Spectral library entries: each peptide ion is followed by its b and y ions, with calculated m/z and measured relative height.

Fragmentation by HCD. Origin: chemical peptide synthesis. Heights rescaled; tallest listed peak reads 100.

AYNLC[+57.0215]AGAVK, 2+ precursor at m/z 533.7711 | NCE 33
147.113 48 "y1"
235.108 43 "b2"
246.181 15 "y2"
317.218 8 "y3"
349.151 29 "b3"
374.240 17 "y4"
416.721 5 "y8(2+)"
445.277 30 "y5"
462.235 6 "b4"
498.253 6 "y9(2+)"
605.308 74 "y6"
718.392 50 "y7"
832.435 100 "y8"

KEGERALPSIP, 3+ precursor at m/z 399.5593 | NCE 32
116.071 100 "y1"
229.155 2 "y2"
258.145 2 "b2"
336.177 1 "b6(2+)"
392.719 10 "b7(2+)"
441.246 6 "b8(2+)"
484.762 15 "b9(2+)"
541.304 1 "b10(2+)"
600.310 1 "b5"
671.347 1 "b6"
784.431 7 "b7"
939.526 1 "y9"
968.516 8 "b9"

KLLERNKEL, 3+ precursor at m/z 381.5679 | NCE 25
132.102 18 "y1"
242.186 2 "b2"
261.145 2 "y2"
320.711 1 "b5(2+)"
330.195 3 "y5(2+)"
355.270 1 "b3"
377.732 6 "b6(2+)"
389.239 1 "y3"
394.717 9 "y6(2+)"
441.780 11 "b7(2+)"
451.259 66 "y7(2+)"
503.282 1 "y4"
506.301 12 "b8(2+)"
507.801 100 "y8(2+)"
659.383 2 "y5"
754.457 9 "b6"
788.426 11 "y6"
901.510 7 "y7"

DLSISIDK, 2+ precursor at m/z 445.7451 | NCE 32
147.113 14 "y1"
229.118 26 "b2"
262.140 39 "y2"
316.150 17 "b3"
375.224 14 "y3"
429.234 2 "b4"
462.256 48 "y4"
516.266 3 "b5"
575.340 20 "y5"
662.372 100 "y6"

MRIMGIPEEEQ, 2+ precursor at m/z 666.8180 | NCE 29
147.076 100 "y1"
276.119 15 "y2"
295.151 1 "b5(2+)"
405.162 5 "y3"
534.204 4 "y4"
601.298 1 "y10(2+)"
1186.559 22 "b10"

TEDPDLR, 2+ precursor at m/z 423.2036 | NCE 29
175.119 9 "y1"
231.098 24 "b2"
250.645 10 "y4(2+)"
288.203 29 "y2"
346.124 9 "b3"
403.230 5 "y3"
500.283 100 "y4"
615.310 42 "y5"
744.352 5 "y6"

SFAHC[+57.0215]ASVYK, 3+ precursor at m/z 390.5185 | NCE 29
147.113 60 "y1"
235.108 14 "b2"
310.176 74 "y2"
409.245 11 "y3"
432.705 100 "y7(2+)"
468.224 59 "y8(2+)"
496.277 20 "y4"
541.758 15 "y9(2+)"
567.314 24 "y5"
674.271 10 "b6"
727.344 89 "y6"
761.304 2 "b7"
864.403 6 "y7"

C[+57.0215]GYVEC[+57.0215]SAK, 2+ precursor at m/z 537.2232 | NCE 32
147.113 21 "y1"
218.059 66 "b2"
218.150 10 "y2"
305.182 18 "y3"
347.165 2 "y6(2+)"
381.123 73 "b3"
428.697 4 "y7(2+)"
465.213 39 "y4"
480.191 3 "b4"
594.255 79 "y5"
609.234 2 "b5"
693.324 100 "y6"
856.387 61 "y7"
913.408 51 "y8"

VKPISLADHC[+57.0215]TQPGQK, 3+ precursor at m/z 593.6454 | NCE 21
147.113 1 "y1"
228.171 19 "b2"
275.171 1 "y2"
429.246 2 "y4"
478.224 1 "y8(2+)"
481.277 1 "b9(2+)"
535.738 1 "y9(2+)"
561.292 2 "b10(2+)"
571.256 1 "y10(2+)"
611.816 1 "b11(2+)"
627.798 1 "y11(2+)"
658.352 1 "y6"
671.314 2 "y12(2+)"
675.845 1 "b12(2+)"
727.856 1 "y13(2+)"
752.882 1 "b14(2+)"
776.383 100 "y14(2+)"
818.383 1 "y7"
824.488 1 "b8"
840.430 1 "y15(2+)"
955.441 1 "y8"
1070.468 1 "y9"

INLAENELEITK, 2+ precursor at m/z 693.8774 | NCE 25
147.113 6 "y1"
228.134 87 "b2"
248.160 15 "y2"
341.218 37 "b3"
361.245 11 "y3"
412.255 11 "b4"
490.287 11 "y4"
523.772 2 "y9(2+)"
541.298 3 "b5"
580.314 10 "y10(2+)"
603.371 9 "y5"
637.335 9 "y11(2+)"
732.414 7 "y6"
846.457 34 "y7"
975.499 71 "y8"
1046.536 100 "y9"
1159.620 65 "y10"
1273.663 16 "y11"

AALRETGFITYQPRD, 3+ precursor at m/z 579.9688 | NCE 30
134.045 8 "y1"
143.081 2 "b2"
290.146 2 "y2"
339.664 4 "y5(2+)"
387.199 53 "y3"
390.188 5 "y6(2+)"
412.267 2 "b4"
423.727 6 "b8(2+)"
446.730 3 "y7(2+)"
480.269 2 "b9(2+)"
515.257 41 "y4"
530.793 15 "b10(2+)"
541.309 2 "b5"
642.357 4 "b6"
678.321 65 "y5"
699.378 27 "b7"
741.870 2 "y12(2+)"
779.368 100 "y6"
798.412 6 "y13(2+)"
833.931 2 "y14(2+)"
846.447 93 "b8"
892.452 12 "y7"
959.531 29 "b9"
1060.579 8 "b10"
1223.642 2 "b11"

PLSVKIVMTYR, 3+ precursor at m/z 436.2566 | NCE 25
175.119 10 "y1"
211.144 36 "b2"
263.173 2 "b5(2+)"
298.176 8 "b3"
319.715 20 "b6(2+)"
335.173 7 "y5(2+)"
338.182 3 "y2"
369.250 20 "b7(2+)"
397.245 8 "b4"
439.230 45 "y3"
455.763 30 "y7(2+)"
505.297 7 "y8(2+)"
525.340 17 "b5"
548.813 93 "y9(2+)"
570.270 100 "y4"
605.355 81 "y10(2+)"
638.424 11 "b6"
669.339 76 "y5"
782.423 33 "y6"
910.518 10 "y7"

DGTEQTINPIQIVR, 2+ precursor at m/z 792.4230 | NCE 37
173.056 7 "b2"
175.119 32 "y1"
274.103 20 "b3"
274.187 15 "y2"
387.271 18 "y3"
403.146 7 "b4"
420.259 1 "y7(2+)"
515.330 19 "y4"
531.205 2 "b5"
628.414 5 "y5"
632.252 4 "b6"
725.467 100 "y6"
745.336 1 "b7"
839.510 91 "y7"
859.379 1 "b8"
952.594 44 "y8"
1053.641 49 "y9"
1181.700 20 "y10"
1310.743 4 "y11"

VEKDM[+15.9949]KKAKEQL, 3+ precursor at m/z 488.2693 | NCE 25
229.118 22 "b2"
472.240 16 "b4"
496.284 27 "y8(2+)"
553.797 13 "y9(2+)"
588.335 12 "y5"
617.845 100 "y10(2+)"
666.353 13 "b11(2+)"
682.366 65 "y11(2+)"